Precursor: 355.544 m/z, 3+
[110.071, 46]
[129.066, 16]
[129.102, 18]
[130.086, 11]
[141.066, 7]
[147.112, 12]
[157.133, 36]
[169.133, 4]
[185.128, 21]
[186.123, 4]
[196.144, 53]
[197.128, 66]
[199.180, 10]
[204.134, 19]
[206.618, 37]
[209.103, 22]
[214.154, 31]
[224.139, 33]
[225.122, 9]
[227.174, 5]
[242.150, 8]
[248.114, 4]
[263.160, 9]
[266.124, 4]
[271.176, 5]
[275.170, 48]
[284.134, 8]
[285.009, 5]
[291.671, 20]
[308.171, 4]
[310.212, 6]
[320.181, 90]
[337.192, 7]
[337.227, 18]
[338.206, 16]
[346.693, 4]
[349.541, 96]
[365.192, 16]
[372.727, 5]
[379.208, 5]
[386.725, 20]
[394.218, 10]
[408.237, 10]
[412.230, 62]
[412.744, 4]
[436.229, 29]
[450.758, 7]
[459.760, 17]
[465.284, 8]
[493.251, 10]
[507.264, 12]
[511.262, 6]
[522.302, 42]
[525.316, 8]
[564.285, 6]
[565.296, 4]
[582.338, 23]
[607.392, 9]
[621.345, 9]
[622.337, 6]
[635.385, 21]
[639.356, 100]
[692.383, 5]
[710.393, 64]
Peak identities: 147.112 [y1]; 204.134 [y2]; 275.170 [y3]; 412.230 [y4]; 206.618 [y4^2+]; 525.316 [y5]; 263.160 [y5^2+]; 582.338 [y6]; 291.671 [y6^2+]; 639.356 [y7]; 320.181 [y7^2+]; 710.393 [y8]; 242.150 [b2]; 459.760 [b10^2+]; 129.102 [y1-18]; 130.086 [y1-17]; 186.123 [y2-18]; 394.218 [y4-18]; 224.139 [b2-18]; 225.122 [b2-17]; 338.206 [b3-17]; 465.284 [b5-18]; 522.302 [b6-18]; 635.385 [b7-18]; 386.725 [b8-18^2+]; 450.758 [b10-18^2+]; 214.154 [a2]; 349.541 [prec-18^3+]; 129.066 [AG internal]; 157.133 [LA-28 internal]; 185.128 [LA internal]; 199.180 [LL-28 internal]; 209.103 [HA internal]; 227.174 [LL internal]; 266.124 [HAG internal]; 308.171 [GLH internal]; 365.192 [GGLH internal]; 379.208 [GLHA internal]; 110.071 [imm. H]
Potential peptides:
1. QLLAGGLHAGK | 99%
Modifications: none
Calculated mass: 1063.6138 Da
Share of listed intensity explained: 77%
Protein: Interleukin-36 receptor antagonist protein (IL36RN, Q9UBH0)
Protein's organism: Homo sapiens
Observed mass: 1063.610 Da
Residues the ladder does not order: Q1-L2

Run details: The sample comes from Homo sapiens. MS/MS fragmentation: HCD.